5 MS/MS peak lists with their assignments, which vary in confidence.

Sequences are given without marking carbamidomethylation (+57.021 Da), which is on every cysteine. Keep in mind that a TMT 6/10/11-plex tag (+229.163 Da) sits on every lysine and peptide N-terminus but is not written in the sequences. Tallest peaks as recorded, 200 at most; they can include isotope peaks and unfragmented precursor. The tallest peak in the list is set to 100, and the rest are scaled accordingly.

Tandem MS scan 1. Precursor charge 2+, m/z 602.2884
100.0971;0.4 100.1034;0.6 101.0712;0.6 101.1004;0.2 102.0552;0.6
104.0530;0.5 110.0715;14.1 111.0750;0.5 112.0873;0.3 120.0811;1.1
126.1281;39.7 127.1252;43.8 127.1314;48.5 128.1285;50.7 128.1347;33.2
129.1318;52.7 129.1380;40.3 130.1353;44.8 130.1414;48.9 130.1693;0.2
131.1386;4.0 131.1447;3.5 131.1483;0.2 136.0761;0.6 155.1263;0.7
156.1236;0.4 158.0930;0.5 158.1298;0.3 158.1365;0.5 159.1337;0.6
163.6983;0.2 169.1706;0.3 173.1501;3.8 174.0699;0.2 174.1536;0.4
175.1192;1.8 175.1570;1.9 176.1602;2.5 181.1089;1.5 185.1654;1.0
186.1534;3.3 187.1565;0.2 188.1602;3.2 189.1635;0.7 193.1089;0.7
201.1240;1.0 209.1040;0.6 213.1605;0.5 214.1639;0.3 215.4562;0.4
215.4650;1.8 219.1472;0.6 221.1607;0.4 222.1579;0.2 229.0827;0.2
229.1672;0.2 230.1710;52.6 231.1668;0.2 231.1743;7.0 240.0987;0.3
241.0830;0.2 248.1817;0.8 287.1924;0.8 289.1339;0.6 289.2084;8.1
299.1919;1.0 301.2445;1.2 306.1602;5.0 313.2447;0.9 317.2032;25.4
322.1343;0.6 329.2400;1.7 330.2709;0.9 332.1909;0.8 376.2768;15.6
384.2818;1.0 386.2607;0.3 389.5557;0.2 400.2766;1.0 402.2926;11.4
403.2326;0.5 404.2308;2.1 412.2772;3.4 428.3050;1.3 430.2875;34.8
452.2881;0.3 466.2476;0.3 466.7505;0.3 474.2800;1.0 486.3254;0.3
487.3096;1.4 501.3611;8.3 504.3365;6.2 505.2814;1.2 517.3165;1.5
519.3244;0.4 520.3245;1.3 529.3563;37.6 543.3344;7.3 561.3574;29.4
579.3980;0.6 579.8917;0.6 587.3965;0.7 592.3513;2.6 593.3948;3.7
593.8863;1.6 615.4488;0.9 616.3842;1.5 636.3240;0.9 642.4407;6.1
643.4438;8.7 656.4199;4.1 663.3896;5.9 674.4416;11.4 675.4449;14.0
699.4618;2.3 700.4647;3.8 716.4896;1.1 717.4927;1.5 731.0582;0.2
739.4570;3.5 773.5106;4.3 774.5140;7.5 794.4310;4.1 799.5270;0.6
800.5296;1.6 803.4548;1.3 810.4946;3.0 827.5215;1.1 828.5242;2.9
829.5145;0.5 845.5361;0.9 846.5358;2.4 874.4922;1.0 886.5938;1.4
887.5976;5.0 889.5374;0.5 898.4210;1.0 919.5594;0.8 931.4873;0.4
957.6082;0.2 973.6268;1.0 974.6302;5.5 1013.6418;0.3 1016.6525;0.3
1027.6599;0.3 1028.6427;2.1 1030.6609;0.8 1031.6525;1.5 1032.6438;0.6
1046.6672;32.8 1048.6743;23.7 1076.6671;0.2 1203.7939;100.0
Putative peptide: not identified
Observed mass: 1202.562 Da

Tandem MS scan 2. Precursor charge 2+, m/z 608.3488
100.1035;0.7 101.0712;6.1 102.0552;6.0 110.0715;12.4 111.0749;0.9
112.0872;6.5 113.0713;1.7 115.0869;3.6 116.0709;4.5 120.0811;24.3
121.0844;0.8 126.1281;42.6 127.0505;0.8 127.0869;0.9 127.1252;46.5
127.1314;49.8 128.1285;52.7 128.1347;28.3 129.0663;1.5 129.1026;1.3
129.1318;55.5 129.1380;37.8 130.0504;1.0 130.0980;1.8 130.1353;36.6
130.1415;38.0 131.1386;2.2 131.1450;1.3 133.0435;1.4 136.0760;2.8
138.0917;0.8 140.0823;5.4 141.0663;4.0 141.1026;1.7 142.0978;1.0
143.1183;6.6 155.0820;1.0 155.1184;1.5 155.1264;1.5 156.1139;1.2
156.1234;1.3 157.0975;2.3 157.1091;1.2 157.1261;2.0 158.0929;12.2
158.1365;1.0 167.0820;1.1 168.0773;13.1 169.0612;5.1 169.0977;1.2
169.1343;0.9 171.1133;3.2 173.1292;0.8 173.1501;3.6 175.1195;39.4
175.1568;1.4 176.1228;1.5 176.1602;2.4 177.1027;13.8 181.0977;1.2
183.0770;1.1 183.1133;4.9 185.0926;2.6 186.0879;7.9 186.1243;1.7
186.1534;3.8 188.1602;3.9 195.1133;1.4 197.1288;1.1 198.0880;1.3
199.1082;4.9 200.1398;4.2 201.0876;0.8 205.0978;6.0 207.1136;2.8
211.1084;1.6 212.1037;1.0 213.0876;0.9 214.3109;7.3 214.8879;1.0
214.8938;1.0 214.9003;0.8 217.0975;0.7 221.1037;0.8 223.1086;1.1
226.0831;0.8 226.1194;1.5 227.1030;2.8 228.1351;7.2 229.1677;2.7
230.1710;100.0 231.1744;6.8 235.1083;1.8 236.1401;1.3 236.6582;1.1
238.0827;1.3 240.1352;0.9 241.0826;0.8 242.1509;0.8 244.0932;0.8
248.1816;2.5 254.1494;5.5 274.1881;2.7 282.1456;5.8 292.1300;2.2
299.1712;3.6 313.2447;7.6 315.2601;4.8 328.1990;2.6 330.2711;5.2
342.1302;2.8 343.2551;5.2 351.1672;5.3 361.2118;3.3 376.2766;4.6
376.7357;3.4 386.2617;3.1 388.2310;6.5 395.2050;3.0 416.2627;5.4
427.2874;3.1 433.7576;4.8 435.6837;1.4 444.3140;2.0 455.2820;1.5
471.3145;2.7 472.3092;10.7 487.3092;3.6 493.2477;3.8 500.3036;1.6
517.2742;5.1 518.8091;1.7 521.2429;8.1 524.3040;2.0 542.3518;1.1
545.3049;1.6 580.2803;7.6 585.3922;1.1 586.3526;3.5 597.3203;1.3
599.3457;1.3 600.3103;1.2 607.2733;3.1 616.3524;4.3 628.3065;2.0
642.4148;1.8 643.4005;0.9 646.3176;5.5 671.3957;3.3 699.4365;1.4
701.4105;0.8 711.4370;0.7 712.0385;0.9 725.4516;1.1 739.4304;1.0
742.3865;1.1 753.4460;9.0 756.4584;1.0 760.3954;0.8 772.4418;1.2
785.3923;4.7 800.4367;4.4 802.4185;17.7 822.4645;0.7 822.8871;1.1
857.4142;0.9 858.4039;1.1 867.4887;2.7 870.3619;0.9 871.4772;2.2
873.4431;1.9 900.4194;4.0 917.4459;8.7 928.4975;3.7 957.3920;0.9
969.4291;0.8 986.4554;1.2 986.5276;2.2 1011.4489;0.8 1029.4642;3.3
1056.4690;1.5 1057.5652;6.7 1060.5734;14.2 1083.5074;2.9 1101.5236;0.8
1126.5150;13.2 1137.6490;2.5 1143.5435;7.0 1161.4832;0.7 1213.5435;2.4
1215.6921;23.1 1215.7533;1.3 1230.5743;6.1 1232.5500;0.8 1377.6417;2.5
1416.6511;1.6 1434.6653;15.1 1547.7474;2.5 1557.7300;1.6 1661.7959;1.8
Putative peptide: LQAEEAGLR
Posterior probability: 0.85
Other candidates: none
PTMs: only the fixed ones
Precursor mass error: +0.7 ppm
Observed mass: 1214.683 Da
Peak identities: 230.1710 [intact tag], 129.1318 [reporter ion], 128.1285 [reporter ion], 127.1314 [reporter ion], 127.1252 [reporter ion], 126.1281 [reporter ion], 175.1195 [y1+], 130.1415 [reporter ion], 129.1380 [reporter ion], 130.1353 [reporter ion], 128.1347 [reporter ion], 1215.6921 [prec+], 158.0929 [y1-NH3+], 231.1744 [intact tag M+1], 112.0872 [immonium R-NH3], 101.0712 [immonium Q], 102.0552 [immonium E], 416.2627 [y4+], 343.2551 [b1+], 315.2601 [a1+], 800.4367 [b5+], 928.4975 [b7+], 671.3957 [b4+], 471.3145 [b2+], 328.1990 [y3-NH3+], 131.1386 [reporter ion], 871.4772 [b6+], 873.4431 [y8+], 545.3049 [y5+], 176.1228 [y1+ M+1], 599.3457 [prec-H2O++], 131.1450 [reporter ion], 157.1091 [y1-H2O+], 772.4418 [a5+], 542.3518 [b3+], 643.4005 [a4+]

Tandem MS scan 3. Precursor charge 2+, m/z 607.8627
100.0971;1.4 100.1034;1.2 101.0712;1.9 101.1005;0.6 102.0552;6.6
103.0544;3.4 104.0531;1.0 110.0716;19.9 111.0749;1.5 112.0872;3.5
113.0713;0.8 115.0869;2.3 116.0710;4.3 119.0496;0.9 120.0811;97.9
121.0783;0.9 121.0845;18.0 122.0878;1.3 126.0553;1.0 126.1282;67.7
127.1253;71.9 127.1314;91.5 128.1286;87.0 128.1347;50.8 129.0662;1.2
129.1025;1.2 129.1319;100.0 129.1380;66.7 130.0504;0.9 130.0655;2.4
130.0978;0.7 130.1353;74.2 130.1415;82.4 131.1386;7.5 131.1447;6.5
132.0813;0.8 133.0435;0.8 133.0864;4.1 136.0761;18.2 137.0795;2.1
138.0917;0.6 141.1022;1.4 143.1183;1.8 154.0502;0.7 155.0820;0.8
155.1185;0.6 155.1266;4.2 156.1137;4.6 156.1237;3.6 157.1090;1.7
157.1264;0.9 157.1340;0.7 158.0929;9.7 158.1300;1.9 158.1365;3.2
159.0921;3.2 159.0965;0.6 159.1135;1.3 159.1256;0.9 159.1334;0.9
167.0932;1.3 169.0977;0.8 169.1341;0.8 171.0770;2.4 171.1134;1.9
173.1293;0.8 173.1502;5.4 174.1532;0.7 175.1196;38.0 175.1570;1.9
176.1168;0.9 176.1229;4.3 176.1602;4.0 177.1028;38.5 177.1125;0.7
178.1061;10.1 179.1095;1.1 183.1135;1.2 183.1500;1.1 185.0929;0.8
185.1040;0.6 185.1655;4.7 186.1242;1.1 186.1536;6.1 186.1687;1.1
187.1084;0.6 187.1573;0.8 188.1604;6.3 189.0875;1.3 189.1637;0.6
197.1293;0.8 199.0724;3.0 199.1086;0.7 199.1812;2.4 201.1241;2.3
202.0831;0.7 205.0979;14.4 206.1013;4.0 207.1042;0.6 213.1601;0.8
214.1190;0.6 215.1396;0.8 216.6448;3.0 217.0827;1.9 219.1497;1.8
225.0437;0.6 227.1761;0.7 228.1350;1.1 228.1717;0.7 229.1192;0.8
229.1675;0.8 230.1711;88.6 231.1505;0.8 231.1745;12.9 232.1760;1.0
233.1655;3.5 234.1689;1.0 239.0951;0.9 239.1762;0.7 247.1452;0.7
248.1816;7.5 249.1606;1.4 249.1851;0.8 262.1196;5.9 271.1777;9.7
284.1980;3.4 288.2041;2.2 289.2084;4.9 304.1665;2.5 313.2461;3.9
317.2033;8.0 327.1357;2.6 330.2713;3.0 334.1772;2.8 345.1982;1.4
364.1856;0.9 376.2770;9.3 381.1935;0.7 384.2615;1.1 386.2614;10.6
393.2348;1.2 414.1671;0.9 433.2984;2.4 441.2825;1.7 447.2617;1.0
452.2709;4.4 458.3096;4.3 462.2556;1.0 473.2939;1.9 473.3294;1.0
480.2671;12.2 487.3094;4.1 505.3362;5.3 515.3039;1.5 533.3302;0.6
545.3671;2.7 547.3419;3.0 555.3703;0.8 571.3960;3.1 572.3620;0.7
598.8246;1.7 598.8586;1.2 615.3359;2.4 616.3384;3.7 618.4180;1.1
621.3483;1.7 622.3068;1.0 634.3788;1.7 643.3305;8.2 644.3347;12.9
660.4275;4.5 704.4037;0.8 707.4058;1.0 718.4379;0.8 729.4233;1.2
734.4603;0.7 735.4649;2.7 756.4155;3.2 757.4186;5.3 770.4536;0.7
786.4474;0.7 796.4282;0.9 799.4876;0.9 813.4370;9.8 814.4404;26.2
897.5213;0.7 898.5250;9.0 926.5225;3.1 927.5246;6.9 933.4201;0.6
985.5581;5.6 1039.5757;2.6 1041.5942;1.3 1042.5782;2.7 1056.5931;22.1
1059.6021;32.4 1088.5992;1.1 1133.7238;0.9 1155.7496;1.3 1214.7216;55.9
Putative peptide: not identified
Observed mass: 1213.711 Da

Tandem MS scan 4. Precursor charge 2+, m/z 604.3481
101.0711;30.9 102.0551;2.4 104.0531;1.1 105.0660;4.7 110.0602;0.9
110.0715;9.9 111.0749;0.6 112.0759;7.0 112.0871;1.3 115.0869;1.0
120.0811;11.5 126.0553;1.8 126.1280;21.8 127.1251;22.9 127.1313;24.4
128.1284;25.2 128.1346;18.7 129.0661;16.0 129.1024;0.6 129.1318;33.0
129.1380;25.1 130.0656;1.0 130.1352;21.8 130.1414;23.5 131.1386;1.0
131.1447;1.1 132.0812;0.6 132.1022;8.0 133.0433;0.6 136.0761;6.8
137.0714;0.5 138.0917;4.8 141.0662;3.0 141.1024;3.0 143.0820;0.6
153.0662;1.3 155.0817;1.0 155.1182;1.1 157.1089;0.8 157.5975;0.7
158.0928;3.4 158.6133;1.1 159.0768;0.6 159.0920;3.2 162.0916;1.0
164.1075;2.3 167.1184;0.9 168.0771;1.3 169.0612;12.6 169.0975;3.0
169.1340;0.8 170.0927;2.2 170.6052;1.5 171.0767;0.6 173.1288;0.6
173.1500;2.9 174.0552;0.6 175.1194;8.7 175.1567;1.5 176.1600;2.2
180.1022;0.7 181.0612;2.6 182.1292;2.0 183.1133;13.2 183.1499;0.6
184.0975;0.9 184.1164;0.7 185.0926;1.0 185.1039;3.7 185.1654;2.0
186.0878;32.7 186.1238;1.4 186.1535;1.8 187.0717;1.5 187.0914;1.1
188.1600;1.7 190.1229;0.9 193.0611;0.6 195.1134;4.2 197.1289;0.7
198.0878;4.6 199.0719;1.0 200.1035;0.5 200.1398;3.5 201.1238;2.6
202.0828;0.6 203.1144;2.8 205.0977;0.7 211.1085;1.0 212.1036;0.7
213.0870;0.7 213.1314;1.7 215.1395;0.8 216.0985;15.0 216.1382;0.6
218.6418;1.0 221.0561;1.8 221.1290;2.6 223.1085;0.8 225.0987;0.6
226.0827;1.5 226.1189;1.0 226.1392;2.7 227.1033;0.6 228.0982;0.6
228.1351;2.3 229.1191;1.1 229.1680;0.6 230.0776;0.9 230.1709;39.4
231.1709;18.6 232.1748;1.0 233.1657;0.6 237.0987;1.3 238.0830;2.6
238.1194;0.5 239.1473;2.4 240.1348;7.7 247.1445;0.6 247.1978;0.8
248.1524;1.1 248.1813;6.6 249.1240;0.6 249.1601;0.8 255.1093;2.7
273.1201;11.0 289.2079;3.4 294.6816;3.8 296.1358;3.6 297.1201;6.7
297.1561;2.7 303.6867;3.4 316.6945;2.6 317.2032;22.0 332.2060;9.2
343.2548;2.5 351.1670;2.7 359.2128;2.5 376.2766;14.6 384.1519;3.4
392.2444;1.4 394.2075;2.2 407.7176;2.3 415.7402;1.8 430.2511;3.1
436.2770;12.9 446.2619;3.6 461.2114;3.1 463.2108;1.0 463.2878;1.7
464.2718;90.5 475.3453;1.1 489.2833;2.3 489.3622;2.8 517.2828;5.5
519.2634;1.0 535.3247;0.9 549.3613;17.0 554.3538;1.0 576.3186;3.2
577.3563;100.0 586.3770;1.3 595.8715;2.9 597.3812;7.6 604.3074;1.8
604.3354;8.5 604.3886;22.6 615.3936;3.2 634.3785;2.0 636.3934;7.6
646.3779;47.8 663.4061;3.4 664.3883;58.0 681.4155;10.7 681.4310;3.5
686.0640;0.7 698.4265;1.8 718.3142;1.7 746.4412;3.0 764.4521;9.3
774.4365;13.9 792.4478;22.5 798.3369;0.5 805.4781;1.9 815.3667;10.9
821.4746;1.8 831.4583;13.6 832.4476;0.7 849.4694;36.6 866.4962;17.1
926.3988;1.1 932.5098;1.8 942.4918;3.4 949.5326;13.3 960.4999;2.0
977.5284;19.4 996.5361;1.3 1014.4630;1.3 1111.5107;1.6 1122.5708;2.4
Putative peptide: unassigned
Observed mass: 1206.682 Da

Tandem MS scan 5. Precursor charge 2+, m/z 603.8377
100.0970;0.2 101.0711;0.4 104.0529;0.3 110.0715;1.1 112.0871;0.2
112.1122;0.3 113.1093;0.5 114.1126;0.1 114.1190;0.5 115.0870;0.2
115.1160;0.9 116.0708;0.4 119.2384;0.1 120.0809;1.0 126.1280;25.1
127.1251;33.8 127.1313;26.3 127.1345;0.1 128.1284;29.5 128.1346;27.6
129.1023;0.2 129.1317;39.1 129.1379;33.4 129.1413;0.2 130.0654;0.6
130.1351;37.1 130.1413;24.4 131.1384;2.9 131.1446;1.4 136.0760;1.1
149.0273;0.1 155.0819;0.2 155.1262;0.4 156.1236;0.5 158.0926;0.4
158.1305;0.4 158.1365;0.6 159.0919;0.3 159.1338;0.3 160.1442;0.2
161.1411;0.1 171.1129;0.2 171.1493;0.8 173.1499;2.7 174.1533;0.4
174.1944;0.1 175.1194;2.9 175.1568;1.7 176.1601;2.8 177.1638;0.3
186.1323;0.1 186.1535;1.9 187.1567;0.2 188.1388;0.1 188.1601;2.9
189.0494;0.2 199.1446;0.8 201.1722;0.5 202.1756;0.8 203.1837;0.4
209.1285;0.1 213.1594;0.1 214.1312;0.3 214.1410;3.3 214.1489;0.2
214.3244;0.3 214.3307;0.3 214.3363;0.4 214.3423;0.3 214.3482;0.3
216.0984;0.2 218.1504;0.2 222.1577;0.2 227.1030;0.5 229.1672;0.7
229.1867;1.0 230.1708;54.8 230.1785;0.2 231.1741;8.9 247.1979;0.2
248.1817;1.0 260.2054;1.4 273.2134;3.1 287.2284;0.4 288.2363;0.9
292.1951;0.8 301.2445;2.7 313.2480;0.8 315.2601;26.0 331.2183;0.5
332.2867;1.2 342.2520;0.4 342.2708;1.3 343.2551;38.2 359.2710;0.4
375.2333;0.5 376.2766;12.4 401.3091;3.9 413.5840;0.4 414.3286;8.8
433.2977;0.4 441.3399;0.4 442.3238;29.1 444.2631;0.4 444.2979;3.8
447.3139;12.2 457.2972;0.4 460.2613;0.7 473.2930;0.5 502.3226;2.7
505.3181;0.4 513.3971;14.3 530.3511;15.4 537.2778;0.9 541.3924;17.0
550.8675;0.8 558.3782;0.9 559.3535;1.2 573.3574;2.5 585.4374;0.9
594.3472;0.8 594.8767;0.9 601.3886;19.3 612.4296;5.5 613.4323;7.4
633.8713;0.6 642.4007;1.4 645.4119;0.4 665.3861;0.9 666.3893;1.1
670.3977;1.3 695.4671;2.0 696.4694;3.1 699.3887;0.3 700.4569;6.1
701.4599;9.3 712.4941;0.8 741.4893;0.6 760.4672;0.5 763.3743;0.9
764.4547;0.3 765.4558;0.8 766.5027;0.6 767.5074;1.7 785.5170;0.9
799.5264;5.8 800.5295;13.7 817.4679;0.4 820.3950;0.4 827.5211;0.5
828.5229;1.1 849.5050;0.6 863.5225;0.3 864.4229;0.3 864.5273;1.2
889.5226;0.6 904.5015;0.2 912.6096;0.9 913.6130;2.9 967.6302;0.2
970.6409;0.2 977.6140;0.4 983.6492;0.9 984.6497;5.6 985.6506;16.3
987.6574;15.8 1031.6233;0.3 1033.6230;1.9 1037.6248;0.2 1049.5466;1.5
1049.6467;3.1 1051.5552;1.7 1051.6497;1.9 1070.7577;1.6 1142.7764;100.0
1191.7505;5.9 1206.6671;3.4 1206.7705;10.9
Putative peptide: LTPEFSQR
Posterior probability: 0.30
Other candidates: none
Observed mass: 1205.661 Da
Peak identities: 230.1708 [intact tag], 129.1317 [reporter ion], 343.2551 [b1+], 130.1351 [reporter ion], 127.1251 [reporter ion], 129.1379 [reporter ion], 128.1284 [reporter ion], 128.1346 [reporter ion], 127.1313 [reporter ion], 315.2601 [a1+], 126.1280 [reporter ion], 130.1413 [reporter ion], 231.1741 [intact tag M+1], 444.2979 [b2+], 1206.6671 [prec+], 175.1194 [y1+], 131.1384 [reporter ion], 131.1446 [reporter ion], 642.4007 [a4+], 670.3977 [b4+], 120.0809 [immonium F], 763.3743 [y6+], 537.2778 [y4+], 817.4679 [b5+], 158.0926 [y1-NH3+], 101.0711 [immonium Q], 864.4229 [y7+], 904.5015 [b6+], 112.0871 [immonium R-NH3], 129.1413 [reporter ion], 127.1345 [reporter ion]

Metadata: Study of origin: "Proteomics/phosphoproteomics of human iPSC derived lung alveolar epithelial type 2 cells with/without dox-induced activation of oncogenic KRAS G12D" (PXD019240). The biological source of the sample is Homo sapiens. Recorded for this sample: strain: iPSC line with NKX2-1 GFP and SFTPC tdTomato reporters; material: iPSC-derived alveolar epithelial type 2 cells; genotype: doxycycline-inducible KRAS G12D in AAVS1; extract: whole proteome; tmt mix: doxycycline vs vehicle. Digestion protease: trypsin. Spectra were acquired on Q Exactive HF-X. Fragment peaks have been charge-reduced to 1+ wherever their charge could be determined.